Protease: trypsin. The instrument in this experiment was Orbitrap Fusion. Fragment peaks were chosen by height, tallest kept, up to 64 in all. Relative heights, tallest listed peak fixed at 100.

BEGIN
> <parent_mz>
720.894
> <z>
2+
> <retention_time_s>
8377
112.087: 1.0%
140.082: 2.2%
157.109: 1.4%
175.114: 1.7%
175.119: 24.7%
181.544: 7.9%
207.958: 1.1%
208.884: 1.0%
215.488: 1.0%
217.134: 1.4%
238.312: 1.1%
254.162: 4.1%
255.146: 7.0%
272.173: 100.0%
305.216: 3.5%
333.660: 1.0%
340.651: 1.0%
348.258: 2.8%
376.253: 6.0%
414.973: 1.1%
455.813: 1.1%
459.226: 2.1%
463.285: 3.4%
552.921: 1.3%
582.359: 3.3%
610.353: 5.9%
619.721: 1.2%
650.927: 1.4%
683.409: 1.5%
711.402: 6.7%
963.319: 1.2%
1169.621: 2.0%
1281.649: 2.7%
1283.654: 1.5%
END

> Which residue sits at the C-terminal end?
R = arginine.

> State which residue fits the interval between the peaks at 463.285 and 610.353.
The residue matching the gap of 147.068 is phenylalanine (F), residue mass 147.068.

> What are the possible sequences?
(+304.21)-ASFTPFVDPR
Estimated confidence: 99%

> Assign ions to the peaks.
ion	m/z
imm(R-NH3)	112.087
y1-H2O	157.109
y1	175.119
y2-H2O	254.162
y2-NH3	255.146
y2	272.173
tag ion	305.216
a1	348.258
b1	376.253
internal-PFVD	459.226
b2	463.285
a3	582.359
b3	610.353
a4	683.409
b4	711.402
b8	1169.621